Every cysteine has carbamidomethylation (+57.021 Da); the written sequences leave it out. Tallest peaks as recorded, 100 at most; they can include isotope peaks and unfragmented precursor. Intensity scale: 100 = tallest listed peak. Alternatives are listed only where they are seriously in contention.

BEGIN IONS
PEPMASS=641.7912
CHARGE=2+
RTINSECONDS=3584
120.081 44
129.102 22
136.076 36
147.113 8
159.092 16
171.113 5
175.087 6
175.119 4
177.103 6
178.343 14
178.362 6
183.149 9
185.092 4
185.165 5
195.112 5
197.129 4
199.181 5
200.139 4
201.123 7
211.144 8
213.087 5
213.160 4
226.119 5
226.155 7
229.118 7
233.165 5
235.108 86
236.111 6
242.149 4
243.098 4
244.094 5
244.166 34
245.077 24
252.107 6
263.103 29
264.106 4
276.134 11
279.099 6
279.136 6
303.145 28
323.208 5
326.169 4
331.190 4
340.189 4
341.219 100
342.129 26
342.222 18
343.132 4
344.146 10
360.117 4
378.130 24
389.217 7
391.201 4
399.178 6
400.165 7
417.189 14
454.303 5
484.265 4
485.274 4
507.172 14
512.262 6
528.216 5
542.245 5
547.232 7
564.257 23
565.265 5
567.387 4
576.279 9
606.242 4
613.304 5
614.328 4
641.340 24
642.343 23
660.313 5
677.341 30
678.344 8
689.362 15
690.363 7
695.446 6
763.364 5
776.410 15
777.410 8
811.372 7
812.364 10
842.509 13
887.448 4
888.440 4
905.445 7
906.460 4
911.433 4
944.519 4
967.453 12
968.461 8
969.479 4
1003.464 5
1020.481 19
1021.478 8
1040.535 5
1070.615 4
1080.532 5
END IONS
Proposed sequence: FDDESRDSRR
Match probability: 0.80
Neutral mass: 1281.568 Da
Assignments: imm. F (120.081); y1 (175.119); a2 (235.108); a2 M+1 (236.111); b2 (263.103); b2 M+1 (264.106); b3-18 (360.117); b3 (378.130); b4 (507.172); y6 (776.410); y6 M+1 (777.410); y7-18 (887.448); y8-17 (1003.464); y8 (1020.481); y8 M+1 (1021.478)
Further peaks fit a co-eluting peptide: GFKDQIYDIFQLLPPK (3+, m/z 641.35): y1 (147.113); y2 (244.166); y3 (341.219); y4 (454.303); y5 (567.387); b5 (576.279); b6 (689.362); y6 (695.446); y7 (842.509); b8 (967.453); b9 (1080.532)

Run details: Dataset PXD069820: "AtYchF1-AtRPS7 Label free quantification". Taxon: Arabidopsis thaliana. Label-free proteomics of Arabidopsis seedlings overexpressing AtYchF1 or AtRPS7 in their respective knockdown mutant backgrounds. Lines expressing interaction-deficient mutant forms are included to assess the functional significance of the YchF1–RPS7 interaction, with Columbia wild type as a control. Sample conditions: material: whole seedlings; time: 11 days old. The digest was prepared with trypsin. Fragmentation: HCD; instrument: Orbitrap Fusion Lumos.